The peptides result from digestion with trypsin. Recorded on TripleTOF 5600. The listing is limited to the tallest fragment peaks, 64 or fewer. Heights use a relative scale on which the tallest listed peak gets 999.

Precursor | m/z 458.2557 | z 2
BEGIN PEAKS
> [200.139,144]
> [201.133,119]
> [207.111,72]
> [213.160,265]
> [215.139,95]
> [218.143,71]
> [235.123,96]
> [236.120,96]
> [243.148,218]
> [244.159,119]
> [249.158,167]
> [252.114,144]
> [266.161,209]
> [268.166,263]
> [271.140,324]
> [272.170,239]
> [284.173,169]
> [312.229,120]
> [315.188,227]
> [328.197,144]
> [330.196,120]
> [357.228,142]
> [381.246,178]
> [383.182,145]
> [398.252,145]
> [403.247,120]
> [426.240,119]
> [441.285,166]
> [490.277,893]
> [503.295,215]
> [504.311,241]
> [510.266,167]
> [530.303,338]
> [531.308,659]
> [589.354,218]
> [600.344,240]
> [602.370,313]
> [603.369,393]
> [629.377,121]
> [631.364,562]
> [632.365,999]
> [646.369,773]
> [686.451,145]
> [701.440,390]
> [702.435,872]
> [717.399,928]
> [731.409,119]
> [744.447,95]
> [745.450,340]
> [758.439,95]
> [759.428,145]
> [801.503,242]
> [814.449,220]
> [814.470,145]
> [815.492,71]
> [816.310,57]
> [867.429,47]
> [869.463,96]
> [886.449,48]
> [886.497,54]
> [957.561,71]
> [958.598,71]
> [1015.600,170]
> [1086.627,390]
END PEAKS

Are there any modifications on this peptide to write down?
Nope.

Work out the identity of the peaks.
{"y4": 490.277, "y5": 589.354, "y6": 646.369, "y7": 717.399, "y8": 814.449, "b5": 426.240}

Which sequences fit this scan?
TPAGVPFAR
P(correct): 0.99

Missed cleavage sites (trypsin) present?
No missed cleavages.